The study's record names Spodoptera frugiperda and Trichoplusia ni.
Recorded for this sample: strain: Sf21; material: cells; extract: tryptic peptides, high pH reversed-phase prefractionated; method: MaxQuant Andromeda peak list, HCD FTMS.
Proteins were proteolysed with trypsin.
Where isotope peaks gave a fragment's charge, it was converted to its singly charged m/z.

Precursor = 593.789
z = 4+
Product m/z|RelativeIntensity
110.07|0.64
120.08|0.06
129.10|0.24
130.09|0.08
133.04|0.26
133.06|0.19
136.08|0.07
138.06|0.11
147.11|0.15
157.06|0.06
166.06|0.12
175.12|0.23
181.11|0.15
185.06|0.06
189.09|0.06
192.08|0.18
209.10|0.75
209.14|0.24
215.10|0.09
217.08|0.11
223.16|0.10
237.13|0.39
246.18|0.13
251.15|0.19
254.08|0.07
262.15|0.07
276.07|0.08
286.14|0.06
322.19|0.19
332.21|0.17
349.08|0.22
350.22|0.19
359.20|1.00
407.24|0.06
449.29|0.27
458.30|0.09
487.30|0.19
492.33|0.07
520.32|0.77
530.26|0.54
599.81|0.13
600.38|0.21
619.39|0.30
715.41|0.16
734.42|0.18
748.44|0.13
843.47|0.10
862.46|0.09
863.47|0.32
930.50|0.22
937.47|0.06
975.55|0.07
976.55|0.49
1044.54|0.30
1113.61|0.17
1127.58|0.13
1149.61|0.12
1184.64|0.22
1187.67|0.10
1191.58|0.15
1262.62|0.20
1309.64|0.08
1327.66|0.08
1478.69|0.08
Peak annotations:
  175.12 y1
  262.15 y2
  359.20 y3
  487.30 y4
  600.38 y5
  715.41 y6
  843.47 y7
  930.50 y8
  1044.54 y9
  1191.58 y10
  1262.62 y11
  1478.69 y13
  237.13 b2
  350.22 b3
  449.29 b4
  520.32 b5
  619.39 b6
  734.42 b7
  1127.58 y10-CH4SO
  1327.66 y12-CH4SO
  332.21 b3-H2O
  209.14 a2
  492.33 a5
  189.09 int(SE-CO)
  215.10 int(VD)
  217.08 int(SE)
  276.07 int(DC(cam))
  286.14 int(AVD)
  110.07 immonium H
  133.04 immonium C(cam)
Best candidate: HVLVAVDC(cam)SEAM(ox)NSQDLKPSR
Reliability: 0.99
Not ruled out: none in contention
Explained intensity: 55%; Neutral mass: 2371.127 Da; Order not fixed by the main ion series: H1-V2, S9-E10